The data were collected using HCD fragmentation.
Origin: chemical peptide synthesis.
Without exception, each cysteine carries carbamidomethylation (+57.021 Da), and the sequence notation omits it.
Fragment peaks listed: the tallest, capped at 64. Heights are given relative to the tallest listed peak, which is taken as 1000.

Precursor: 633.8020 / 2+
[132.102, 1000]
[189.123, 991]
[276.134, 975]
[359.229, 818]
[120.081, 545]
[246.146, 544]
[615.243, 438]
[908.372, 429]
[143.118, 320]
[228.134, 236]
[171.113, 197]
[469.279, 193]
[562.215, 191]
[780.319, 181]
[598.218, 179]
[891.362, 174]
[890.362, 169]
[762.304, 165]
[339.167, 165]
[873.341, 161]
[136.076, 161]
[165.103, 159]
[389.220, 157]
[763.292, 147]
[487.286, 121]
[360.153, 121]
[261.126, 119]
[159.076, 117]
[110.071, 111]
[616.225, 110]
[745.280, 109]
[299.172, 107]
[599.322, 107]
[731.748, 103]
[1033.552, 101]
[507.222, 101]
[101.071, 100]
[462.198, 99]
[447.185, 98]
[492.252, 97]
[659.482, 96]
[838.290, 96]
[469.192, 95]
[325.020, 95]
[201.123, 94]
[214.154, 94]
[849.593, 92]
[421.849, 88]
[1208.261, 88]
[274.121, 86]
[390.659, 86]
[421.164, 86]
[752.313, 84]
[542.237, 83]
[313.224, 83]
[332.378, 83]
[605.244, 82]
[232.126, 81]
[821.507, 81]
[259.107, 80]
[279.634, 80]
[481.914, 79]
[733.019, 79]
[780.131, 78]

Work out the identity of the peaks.
132.102 [y1] | 189.123 [y2] | 246.146 [y3] | 359.229 [y4] | 487.286 [y5] | 159.076 [b2] | 360.153 [b4] | 447.185 [b5] | 562.215 [b6] | 780.319 [b8] | 908.372 [b9] | 171.113 [y2-H2O] | 228.134 [y3-H2O] | 615.243 [b7-H2O] | 616.225 [b7-NH3] | 762.304 [b8-H2O] | 763.292 [b8-NH3] | 890.362 [b9-H2O] | 891.362 [b9-NH3] | 276.134 [internal-FQ] | 299.172 [internal-QLG] | 389.220 [internal-FQL] | 462.198 [internal-DAFQ] | 101.071 [imm. Q] | 120.081 [imm. F]

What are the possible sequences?
TGSNSDAFQLGGL
Chance of being right: 99%

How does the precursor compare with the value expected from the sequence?
Referenced to the computed m/z of 633.8017, the error is +0.5 ppm.

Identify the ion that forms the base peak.
At m/z 132.102 the ion is y1, which denotes the last residue (L), charge 1+.

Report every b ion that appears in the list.
b2, b4, b5, b6, b8 and b9.

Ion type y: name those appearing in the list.
y1, y2, y3, y4 and y5.